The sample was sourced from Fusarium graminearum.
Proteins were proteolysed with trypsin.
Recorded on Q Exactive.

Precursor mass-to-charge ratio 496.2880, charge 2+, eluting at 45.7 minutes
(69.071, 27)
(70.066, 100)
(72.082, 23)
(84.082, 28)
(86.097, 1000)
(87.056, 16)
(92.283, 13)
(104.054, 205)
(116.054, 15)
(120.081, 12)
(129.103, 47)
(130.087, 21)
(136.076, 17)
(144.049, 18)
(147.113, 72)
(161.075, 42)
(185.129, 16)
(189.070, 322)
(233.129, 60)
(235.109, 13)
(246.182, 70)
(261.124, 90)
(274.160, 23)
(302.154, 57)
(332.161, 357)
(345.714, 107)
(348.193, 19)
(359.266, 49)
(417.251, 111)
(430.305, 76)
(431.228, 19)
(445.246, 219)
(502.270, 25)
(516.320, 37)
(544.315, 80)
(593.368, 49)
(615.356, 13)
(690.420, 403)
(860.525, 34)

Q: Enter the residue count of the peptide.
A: The peptide has 9 residues.

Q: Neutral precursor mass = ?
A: It is 990.561 Da, since (m/z − 1.00728) × 2 gives that value.

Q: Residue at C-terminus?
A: K (lysine).

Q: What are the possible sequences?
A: MGIPYAIVK
Conf.: very strong
Other candidates: none

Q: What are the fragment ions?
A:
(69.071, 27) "n/a"
(70.066, 100) "Imm-P"
(72.082, 23) "Imm-V"
(84.082, 28) "Imm-K-NH3"
(86.097, 1000) "Imm-L/I"
(87.056, 16) "n/a"
(92.283, 13) "n/a"
(104.054, 205) "Imm-M"
(116.054, 15) "n/a"
(120.081, 12) "n/a"
(129.103, 47) "y1-H2O"
(130.087, 21) "y1-NH3"
(136.076, 17) "Imm-Y"
(144.049, 18) "n/a"
(147.113, 72) "y1"
(161.075, 42) "a2"
(185.129, 16) "internal AI"
(189.070, 322) "b2"
(233.129, 60) "internal PY-CO"
(235.109, 13) "internal YA"
(246.182, 70) "y2"
(261.124, 90) "internal PY"
(274.160, 23) "a3"
(302.154, 57) "b3"
(332.161, 357) "internal PYA"
(345.714, 107) "y6 2+"
(348.193, 19) "internal YAI"
(359.266, 49) "y3"
(417.251, 111) "n/a"
(430.305, 76) "y4"
(431.228, 19) "internal GIPY"
(445.246, 219) "internal IPYA"
(502.270, 25) "n/a"
(516.320, 37) "n/a"
(544.315, 80) "internal PYAIV"
(593.368, 49) "y5"
(615.356, 13) "n/a"
(690.420, 403) "y6"
(860.525, 34) "y8"

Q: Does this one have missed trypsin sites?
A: No, none.

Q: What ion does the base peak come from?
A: The identity of the m/z 86.097 peak is Imm-L/I: the immonium ion of leucine or isoleucine.

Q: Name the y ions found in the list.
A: y1, y2, y3, y4, y5, y6 and y8.